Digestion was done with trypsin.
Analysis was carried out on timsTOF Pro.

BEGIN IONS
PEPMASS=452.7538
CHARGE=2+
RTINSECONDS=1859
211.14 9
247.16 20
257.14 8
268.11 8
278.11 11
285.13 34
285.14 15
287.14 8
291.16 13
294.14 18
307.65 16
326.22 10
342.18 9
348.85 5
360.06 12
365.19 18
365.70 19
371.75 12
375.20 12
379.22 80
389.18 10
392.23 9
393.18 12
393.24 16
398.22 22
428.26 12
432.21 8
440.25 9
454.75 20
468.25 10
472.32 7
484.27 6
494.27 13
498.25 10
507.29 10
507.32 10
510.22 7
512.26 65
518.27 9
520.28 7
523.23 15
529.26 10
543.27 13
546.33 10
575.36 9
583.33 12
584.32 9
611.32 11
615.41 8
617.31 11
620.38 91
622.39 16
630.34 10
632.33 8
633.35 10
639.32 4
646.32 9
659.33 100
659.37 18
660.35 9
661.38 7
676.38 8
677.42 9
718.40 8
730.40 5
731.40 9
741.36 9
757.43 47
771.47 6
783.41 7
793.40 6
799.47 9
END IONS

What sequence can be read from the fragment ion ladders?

The 2+ precursor ion, m/z 452.7538, has neutral mass 903.493 Da.

y series from the C-terminal end, starting value H2O + H+ (19.018):
y ion 393.24: +374.22 = an unassigned stretch
y ion 507.29: +114.05 = N
y ion 620.38: +113.09 = L/I
y ion 757.43: +137.05 = H
From the last y ion to the intact peptide (MH+): 147.07 = F

b ions read from the N-terminal end; the starting point is a proton (1.007):
b2 285.14: +284.13 = a gap that may be F + H (this step gives no order)
b3 398.22: +113.08 = L/I
b4 512.26: +114.04 = N
b5 659.33: +147.07 = F
Spacing between the final b ion and MH+ minus water: 227.16 = a gap that may be K + V (this step gives no order)

Putting the steps together: FHLNF[227.16 Da]. This is not a full sequence. Read L as L or I.

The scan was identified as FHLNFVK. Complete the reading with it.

227.16 Da is VK, whose residues add up to 227.163.
Peptide mass: 903.497 Da (calculated).

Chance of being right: 95%
Identified fragments:
y3	393.24
y4	507.29
y5	620.38
y6	757.43
y6^2	379.22
b2	285.14
b3	398.22
b4	512.26
b5	659.33
b6-NH3	741.36
a2	257.14
internal HLN	365.19